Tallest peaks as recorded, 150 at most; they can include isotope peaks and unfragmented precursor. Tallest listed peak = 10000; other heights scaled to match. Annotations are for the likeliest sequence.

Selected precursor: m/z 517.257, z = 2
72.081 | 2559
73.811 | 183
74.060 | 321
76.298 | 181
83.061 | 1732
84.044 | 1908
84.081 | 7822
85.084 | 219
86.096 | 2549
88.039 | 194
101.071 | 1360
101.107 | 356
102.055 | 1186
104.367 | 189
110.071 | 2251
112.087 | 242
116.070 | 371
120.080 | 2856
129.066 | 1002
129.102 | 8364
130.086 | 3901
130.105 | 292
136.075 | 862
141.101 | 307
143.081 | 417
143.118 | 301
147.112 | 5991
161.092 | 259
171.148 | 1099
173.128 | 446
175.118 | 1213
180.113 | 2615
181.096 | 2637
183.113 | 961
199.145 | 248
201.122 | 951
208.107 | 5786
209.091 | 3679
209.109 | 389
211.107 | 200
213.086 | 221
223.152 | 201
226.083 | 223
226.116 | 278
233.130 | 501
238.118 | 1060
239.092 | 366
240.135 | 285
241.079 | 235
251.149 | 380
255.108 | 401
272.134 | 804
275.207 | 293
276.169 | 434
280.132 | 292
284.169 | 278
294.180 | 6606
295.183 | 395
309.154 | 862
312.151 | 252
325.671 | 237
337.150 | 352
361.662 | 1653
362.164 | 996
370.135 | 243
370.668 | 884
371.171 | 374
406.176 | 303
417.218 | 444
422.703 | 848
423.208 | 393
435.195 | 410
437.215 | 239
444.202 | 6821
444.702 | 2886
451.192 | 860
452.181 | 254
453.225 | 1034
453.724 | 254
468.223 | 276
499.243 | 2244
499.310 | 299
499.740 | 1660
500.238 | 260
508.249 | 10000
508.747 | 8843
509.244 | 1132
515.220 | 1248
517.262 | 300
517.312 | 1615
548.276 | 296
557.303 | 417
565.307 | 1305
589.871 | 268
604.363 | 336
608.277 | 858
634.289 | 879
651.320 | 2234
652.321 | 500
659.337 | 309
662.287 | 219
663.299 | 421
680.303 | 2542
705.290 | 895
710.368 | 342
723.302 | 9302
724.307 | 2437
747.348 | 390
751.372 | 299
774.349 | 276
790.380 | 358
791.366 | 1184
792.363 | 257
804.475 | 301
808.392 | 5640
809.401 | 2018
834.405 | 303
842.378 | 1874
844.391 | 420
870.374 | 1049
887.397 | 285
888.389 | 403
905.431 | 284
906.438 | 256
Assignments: 508.249 [precursor-H2O^2+] | 723.302 [b7-NH3] | 508.747 [precursor-H2O^2+ isotope] | 129.102 [y1-H2O] | 84.081 [imm. K-NH3] | 444.202 [b8^2+] | 294.180 [y2] | 147.112 [y1] | 208.107 [b2-H2O] | 808.392 [y7] | 130.086 [y1-NH3] | 209.091 [b2-NH3] | 444.702 [b8^2+ isotope] | 120.080 [imm. F] | 724.307 [b7-NH3 isotope] | 809.401 [y7 isotope] | 84.044 [imm. Q-NH3] | 361.662 [b7-H2O^2+] | 101.071 [a1] | 565.307 [y4] | 791.366 [y7-NH3] | 509.244 [precursor-H2O^2+ 2nd isotope] | 870.374 [b8-NH3] | 453.225 [y8^2+] | 129.066 [int GA] | 362.164 [b7-H2O^2+ isotope] | 370.668 [b7^2+] | 451.192 [b5-H2O] | 608.277 [b6-NH3] | 272.134 [int DR] | 276.169 [y2-H2O] | 435.195 [b8-H2O^2+] | 295.183 [y2 isotope] | 209.109 [b2-H2O isotope] | 371.171 [b7^2+ isotope] | 790.380 [y7-H2O] | 101.107 [imm. K] | 337.150 [b4-NH3] | 751.372 [y6] | 548.276 [y4-NH3] | 130.105 [y1-H2O isotope] | 887.397 [b8] | 226.116 [b2] | 792.363 [y7-NH3 isotope] | 453.724 [y8^2+ isotope] | 452.181 [b5-NH3] | 112.087 [imm. R-NH3] | 85.084 [imm. K-NH3 isotope] | 88.039 [imm. D]
Putative peptide: QPGADRDFK [99%]
Explained intensity: 68%
Cleavages seen: 6 of 8
Taxon: Mytilus edulis

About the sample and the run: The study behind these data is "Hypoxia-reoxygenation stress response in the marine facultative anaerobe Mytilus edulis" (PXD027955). The sample was sourced from Mytilus edulis. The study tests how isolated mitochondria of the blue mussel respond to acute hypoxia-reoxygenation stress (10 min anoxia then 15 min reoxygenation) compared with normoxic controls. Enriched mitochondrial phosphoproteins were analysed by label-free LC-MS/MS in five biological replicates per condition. Conditions of this sample: material: digestive gland mitochondria; extract: phosphoprotein enrichment; treatment: normoxic control. The peptides come from proteins digested with trypsin. Instrument = Q Exactive.